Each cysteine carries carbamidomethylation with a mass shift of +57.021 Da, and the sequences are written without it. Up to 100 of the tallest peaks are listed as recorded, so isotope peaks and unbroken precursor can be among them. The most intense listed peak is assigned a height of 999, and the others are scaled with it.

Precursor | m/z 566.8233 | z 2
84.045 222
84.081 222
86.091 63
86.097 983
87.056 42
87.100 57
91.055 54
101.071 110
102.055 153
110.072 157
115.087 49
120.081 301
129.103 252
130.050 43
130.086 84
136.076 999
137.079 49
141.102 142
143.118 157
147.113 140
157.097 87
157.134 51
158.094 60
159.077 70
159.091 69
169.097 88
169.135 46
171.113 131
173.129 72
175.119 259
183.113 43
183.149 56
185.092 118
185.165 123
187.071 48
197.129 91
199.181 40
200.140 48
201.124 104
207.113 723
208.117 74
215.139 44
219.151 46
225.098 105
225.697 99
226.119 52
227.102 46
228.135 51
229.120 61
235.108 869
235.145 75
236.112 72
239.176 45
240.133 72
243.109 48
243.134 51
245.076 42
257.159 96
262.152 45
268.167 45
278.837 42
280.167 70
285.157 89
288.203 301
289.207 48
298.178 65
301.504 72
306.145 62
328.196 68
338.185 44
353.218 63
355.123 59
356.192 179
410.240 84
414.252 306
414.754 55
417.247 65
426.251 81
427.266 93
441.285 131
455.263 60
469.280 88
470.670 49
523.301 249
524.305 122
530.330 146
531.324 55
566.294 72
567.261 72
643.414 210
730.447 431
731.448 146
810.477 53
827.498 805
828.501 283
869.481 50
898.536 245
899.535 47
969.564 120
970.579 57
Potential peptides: {"YAAPSLLEIR": "99%"}
PTMs: none
Elemental formula: C52H85N13O15
Intensity explained: 63%
Residues whose order the peaks leave open: none
Annotated peaks: y1 (175.119); y2 (288.203); y3 (417.247); y4 (530.330); y5 (643.414); y6 (730.447); y7 (827.498); y7 2+ (414.252); y8 (898.536); y9 (969.564); b2 (235.108); b3 (306.145); y1-NH3 (158.094); y7-NH3 (810.477); a2 (207.113); int(AP-CO) (141.102); int(PS-CO) (157.097); int(AP) (169.097); int(SL-CO) (173.129); int(SL-H2O) (183.113); int(PS) (185.092); int(SL) (201.124); int(LE-CO) (215.139); int(AAP) (240.133); int(LE) (243.134); int(PSL-H2O) (280.167); int(PSL) (298.178); immonium E-H2O (84.045); immonium L/I (86.097); immonium E (102.055); immonium Y (136.076); immonium L/I isotope (87.100); immonium Y isotope (137.079); a2 isotope (208.117); b2 isotope (236.112); y2 isotope (289.207); y7 2+ isotope (414.754); y6 isotope (731.448); y7 isotope (828.501); y8 isotope (899.535)

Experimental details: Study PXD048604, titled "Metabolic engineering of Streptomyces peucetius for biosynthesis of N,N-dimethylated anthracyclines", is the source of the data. The sample is from Streptomyces peucetius subsp. caesius. Peptides were generated by digestion with trypsin. Fragmentation by HCD; spectra measured on Q Exactive HF.